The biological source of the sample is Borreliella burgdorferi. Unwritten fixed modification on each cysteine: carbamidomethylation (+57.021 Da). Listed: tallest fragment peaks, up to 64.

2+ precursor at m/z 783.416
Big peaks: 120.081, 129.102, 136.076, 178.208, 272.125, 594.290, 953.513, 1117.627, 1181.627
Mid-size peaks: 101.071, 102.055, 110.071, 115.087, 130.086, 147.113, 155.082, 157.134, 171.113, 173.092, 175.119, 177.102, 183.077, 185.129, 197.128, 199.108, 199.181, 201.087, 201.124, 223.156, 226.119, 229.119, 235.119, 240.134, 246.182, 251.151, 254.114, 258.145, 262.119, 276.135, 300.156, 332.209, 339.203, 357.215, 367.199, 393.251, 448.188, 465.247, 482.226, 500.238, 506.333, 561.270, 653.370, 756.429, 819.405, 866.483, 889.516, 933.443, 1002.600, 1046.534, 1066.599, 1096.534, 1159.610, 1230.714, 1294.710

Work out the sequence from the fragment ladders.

Precursor record: m/z 783.416 | charge 2+ | neutral mass 1564.817 Da.

y series read C-terminus first; origin at water plus a proton (19.018):
y1 147.113: +128.095 = K
y2 246.182: +99.069 = V
y3 393.251: +147.069 = F
y4 506.333: +113.082 = L/I
y5 653.370: +147.037 = M(+15.99)
y7 866.483: +213.113 = a gap that fits G + R, or N + V (order open)
y8 953.513: +87.030 = S
y9 1066.599: +113.086 = L/I
y10 1181.627: +115.028 = D
y11 1294.710: +113.083 = L/I
Whole peptide (MH+) minus the last y ion: 271.11 = a gap that fits D + R (order open)

b series (read from the N-terminus; start 1.007, a proton):
b2 201.087: +200.080 = a gap that fits A + E (order open)
b3 272.125: +71.038 = A
b5 500.238: +228.113 = a gap that fits D + L/I, or E + V, or M + P (order open)

So far the sequence reads {200.080}ALDLS{213.113}M(ox)LFVK, with masses in place of the unread parts. L = Leu or Ile.

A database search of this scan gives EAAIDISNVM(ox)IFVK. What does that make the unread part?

200.080 Da is EA, whose residues add up to 200.080.
213.113 Da is NV, whose residues add up to 213.111.
Its calculated mass is 1564.817 Da, and the precursor gives 1564.817.

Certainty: 0.99
Explained peaks: [(102.06, "a1"), (120.08, "imm. F"), (129.10, "y1-H2O"), (130.09, "y1-NH3"), (147.11, "y1"), (173.09, "a2"), (183.08, "b2-H2O"), (201.09, "b2"), (246.18, "y2"), (254.11, "b3-H2O"), (272.13, "b3"), (300.16, "internal AID"), (367.20, "b4-H2O"), (393.25, "y3"), (448.19, "internal SNVM(ox)"), (482.23, "b5-H2O"), (500.24, "b5"), (506.33, "y4"), (653.37, "y5"), (866.48, "y7"), (889.52, "y8-CH4SO"), (953.51, "y8"), (1002.60, "y9-CH4SO"), (1066.60, "y9"), (1117.63, "y10-CH4SO"), (1181.63, "y10"), (1230.71, "y11-CH4SO"), (1294.71, "y11")]